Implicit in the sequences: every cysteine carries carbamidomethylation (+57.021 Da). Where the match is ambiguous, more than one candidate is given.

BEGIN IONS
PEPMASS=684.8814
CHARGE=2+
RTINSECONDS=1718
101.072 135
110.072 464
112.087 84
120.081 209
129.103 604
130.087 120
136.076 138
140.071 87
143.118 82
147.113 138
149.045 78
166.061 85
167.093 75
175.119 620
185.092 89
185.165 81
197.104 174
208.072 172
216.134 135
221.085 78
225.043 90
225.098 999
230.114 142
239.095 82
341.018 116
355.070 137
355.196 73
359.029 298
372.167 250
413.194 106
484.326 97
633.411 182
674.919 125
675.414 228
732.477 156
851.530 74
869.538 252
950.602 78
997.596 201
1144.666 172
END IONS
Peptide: SHFQHVFVIVR
Assignment confidence: 50%
Next best: anything else (50%)
Neutral mass: 1367.748 Da
Labelled peaks: 101.072 (immonium Q), 110.072 (immonium H), 112.087 (immonium R-NH3), 120.081 (immonium F), 175.119 (y1), 197.104 (a2), 225.098 (b2), 372.167 (b3), 413.194 (int HFQ), 633.411 (y5), 732.477 (y6), 869.538 (y7), 997.596 (y8), 1144.666 (y9)

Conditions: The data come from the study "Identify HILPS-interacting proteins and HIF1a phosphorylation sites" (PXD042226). Material from Homo sapiens was analysed. Conditions of this sample: material: in vitro kinase reaction (recombinant GST-HIF1a); treatment: kinase: PLK1 T210D (active). The digest was prepared with trypsin. Mass spectrometer: Q Exactive. Fragmentation method: HCD.